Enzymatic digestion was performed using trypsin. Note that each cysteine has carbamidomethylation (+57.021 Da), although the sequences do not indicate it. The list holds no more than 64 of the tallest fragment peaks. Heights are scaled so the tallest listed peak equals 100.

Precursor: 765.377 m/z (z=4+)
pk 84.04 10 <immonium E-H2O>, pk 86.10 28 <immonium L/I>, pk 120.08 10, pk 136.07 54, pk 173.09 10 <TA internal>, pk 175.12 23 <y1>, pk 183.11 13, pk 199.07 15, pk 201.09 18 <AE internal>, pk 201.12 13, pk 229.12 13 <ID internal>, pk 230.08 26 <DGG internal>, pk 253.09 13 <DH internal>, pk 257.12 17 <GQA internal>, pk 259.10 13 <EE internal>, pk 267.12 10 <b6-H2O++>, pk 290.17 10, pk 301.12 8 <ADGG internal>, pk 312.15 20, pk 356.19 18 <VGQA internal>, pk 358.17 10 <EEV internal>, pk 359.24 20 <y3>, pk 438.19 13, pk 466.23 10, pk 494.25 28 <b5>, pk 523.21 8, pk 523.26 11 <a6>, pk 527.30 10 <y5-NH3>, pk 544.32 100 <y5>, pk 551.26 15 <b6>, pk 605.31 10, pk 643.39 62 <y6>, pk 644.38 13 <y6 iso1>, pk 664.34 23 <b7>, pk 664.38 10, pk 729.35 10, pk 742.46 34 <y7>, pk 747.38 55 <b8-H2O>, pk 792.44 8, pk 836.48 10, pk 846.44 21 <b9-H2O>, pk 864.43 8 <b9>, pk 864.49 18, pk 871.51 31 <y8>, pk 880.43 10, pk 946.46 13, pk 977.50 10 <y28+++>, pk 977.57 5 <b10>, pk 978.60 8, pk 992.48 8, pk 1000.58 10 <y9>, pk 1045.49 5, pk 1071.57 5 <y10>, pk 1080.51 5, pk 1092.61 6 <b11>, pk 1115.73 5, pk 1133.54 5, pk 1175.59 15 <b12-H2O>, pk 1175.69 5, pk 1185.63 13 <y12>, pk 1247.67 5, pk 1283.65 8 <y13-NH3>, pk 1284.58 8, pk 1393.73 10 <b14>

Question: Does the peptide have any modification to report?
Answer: Modifications to report: none.

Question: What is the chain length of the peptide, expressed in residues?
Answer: Residue count: 30.

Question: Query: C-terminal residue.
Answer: That is arginine (R).

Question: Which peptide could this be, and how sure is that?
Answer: AGIDHGLTVIDTAEMYADGGAEEVVGQAIR
Match confidence: confident, 99%

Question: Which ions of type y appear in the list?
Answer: y1, y3, y5, y6, y7, y8, y9, y10, y12 and y28.

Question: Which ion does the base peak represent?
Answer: The m/z 544.32 peak is y5, meaning the last 5 residues (GQAIR), charge 1+.

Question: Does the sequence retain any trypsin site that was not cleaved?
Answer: Count: 0.

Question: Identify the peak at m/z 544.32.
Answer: Identity of m/z 544.32: y5 - the last 5 residues (GQAIR), charge 1+.